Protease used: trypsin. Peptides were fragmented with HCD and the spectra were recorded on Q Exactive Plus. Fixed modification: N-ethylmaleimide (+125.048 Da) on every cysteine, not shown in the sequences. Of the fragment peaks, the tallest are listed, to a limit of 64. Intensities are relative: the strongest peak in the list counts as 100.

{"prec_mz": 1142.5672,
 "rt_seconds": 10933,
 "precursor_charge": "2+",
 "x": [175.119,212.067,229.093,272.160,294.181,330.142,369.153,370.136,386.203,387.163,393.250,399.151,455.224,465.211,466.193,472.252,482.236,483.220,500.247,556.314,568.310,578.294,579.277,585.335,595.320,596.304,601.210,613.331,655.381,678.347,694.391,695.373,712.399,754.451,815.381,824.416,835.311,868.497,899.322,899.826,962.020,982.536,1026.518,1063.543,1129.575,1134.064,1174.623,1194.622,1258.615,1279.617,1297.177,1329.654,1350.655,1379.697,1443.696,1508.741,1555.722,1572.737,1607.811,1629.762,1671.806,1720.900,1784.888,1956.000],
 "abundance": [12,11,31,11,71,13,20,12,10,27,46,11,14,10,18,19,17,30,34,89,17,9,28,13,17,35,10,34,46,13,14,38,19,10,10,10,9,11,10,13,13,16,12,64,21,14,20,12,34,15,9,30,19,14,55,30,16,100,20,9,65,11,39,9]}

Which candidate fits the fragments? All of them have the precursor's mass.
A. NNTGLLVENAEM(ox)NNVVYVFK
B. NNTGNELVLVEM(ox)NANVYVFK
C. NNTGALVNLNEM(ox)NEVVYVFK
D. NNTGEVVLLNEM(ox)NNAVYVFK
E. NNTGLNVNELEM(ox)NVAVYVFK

A.

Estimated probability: 99%
Peaks accounted for: y13 at 1572.737, y4 at 556.314, y2 at 294.181, y14 at 1671.806, y12 at 1443.696, y5 at 655.381, y3 at 393.250, y15 at 1784.888, b7-NH3 at 695.373, b6-NH3 at 596.304, b5 at 500.247, b6 at 613.331, y10 at 1258.615, b2 at 229.093, y11 at 1329.654, b5-NH3 at 483.220, y13-CH4SO at 1508.741, b4 at 387.163, y9 at 1129.575, y14-CH4SO at 1607.811, b4-H2O at 369.153, a5 at 472.252, b7 at 712.399, b6-H2O at 595.320, b5-H2O at 482.236, y13-NH3 at 1555.722, y8 at 982.536, y12-CH4SO at 1379.697, precursor-NH3^2+ at 1134.064, b7-H2O at 694.391, a6 at 585.335, b3 at 330.142, b10 at 1026.518, y10-CH4SO at 1194.622, b4-NH3 at 370.136, y7 at 868.497, y15-CH4SO at 1720.900, b2-NH3 at 212.067, internal-TGL at 272.160, internal-NTGL at 386.203, b8-NH3 at 824.416, y6 at 754.451, b15 at 1629.762